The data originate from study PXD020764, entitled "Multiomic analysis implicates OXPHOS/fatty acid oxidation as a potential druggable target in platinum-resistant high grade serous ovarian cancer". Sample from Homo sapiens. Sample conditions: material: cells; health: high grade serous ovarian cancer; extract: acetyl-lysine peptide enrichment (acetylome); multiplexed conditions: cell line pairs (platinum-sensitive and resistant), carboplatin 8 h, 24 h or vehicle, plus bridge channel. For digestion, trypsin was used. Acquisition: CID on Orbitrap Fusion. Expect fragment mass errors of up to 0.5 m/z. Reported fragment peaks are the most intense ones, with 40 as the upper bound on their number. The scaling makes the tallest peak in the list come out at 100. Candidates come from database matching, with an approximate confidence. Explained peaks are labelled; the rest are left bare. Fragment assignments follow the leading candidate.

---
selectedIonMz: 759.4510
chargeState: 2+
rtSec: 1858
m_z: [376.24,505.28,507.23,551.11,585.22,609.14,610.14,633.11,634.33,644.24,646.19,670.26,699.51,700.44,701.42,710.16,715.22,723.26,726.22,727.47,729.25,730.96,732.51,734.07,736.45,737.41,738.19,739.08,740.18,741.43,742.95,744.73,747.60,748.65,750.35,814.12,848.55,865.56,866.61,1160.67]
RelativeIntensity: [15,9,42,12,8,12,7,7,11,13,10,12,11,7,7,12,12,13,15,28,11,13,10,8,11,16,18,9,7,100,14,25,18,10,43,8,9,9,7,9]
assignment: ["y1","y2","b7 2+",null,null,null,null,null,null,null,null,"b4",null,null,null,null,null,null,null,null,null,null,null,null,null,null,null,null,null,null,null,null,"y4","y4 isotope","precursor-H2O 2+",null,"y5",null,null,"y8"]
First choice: (tmt)-QAAK(ac)TEIEK(tmt)
Match confidence: very high, 98%
Next best: none close
Share of listed intensity explained: 27%
Backbone bonds with an ion: 5 of 8
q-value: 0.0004
Source protein: Proteasome subunit alpha type-3 (PSMA3, P25788)
Location: 171-179
Neutral mass: 1516.887 Da
Residues whose order the peaks leave open: A2-K4, E6-I7